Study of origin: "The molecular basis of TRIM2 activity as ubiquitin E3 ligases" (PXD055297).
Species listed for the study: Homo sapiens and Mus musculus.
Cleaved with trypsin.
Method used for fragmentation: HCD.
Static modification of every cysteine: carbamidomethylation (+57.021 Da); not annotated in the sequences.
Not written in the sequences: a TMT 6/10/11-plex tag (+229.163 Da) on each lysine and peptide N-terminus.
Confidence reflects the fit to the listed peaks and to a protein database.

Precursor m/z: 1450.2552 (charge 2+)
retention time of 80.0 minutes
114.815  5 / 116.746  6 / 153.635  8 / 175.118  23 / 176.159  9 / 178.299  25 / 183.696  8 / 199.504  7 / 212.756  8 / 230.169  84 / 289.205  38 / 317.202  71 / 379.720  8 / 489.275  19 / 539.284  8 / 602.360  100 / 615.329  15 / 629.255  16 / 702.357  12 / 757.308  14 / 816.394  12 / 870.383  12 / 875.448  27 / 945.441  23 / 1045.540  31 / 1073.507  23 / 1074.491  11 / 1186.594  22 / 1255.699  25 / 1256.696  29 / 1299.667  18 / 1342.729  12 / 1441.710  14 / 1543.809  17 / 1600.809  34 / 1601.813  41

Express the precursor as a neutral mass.
Mass (neutral) 2898.496 Da, computed as (m/z − 1.00728) × 2.

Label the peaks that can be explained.
175.118 y1+ +R | 489.275 y5+ | 602.360 y6+ +I | 875.448 y9+ +GTD | 1255.699 y13+ | 1342.729 y14+ +S | 1543.809 y17+ +SGG | 1600.809 y18+ +G | 317.202 b1+ +S | 615.329 b5+ | 702.357 b6+ +S | 816.394 b8+ +GG | 945.441 b9+ +E | 1073.507 b11+ +GA | 1186.594 b12+ +L | 1299.667 b13+ +I | 289.205 a1+ | 1441.710 p-NH3++ | 230.169 intact tag | 1256.696 y13+ 13C | 1601.813 y18+ 13C

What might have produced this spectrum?
- SPGGSSGGEGALIGSGGSPLGLGTDIGGSIR (0.99)

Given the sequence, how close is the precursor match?
Compared with the calculated m/z (1450.2516), the error amounts to +2.5 ppm.

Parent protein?
Fatty-acid amide hydrolase 1 (FAAH, O00519, Homo sapiens), residues 213 to 243; number of other genes with the same peptide: 1.

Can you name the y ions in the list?
y1, y5, y6, y9, y13, y14, y17 and y18.